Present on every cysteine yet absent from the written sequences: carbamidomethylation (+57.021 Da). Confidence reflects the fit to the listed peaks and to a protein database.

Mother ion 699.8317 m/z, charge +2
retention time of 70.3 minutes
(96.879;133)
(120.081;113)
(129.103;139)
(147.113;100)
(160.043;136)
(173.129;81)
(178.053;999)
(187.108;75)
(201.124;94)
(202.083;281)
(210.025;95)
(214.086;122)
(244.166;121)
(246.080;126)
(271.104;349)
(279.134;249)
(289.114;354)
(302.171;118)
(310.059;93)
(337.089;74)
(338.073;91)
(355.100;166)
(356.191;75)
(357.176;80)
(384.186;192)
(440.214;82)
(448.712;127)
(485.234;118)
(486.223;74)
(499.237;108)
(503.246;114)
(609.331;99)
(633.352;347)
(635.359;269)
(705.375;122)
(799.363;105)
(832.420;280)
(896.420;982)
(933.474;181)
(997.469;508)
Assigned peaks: y1 (147.113); y7 (799.363); y8 (896.420); y8++ (448.712); y9 (997.469); y9++ (499.237); b2 (202.083); b3 (289.114); b5 (503.246); y1-H2O (129.103); y2-NH3 (201.124); y8-CH4SO (832.420); y9-CH4SO (933.474); b3-H2O (271.104); b4-H2O (384.186); b5-H2O (485.234); b5-NH3 (486.223); internal-SIT (302.171); internal-TPGT (357.176); imm F (120.081)
ID: SNSITPGTEFM(+15.99)AK
Confidence in the match: very strong, 98%
Calculated mass: 1397.6497 Da
Precursor error: -0.6 ppm
Intensity explained: 55%
Cleavages seen: 6 of 12
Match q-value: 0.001
Source protein: 5'-3' exoribonuclease 1 (XRN1, P22147)
Position in protein: 130-142
Protein's organism: Saccharomyces cerevisiae
Precursor neutral mass: 1397.649 Da
Cleavage: one end was not made by the enzyme

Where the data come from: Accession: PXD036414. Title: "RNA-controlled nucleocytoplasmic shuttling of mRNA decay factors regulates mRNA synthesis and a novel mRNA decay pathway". Origin (species): Saccharomyces cerevisiae. Experimental condition: treatment: anti-FLAG pull-down (bait Xrn1-FLAG); extract: SDS-PAGE in-gel tryptic digest. The protease used was trypsin. Mass spectrometer: Q Exactive. Fragmentation method: HCD.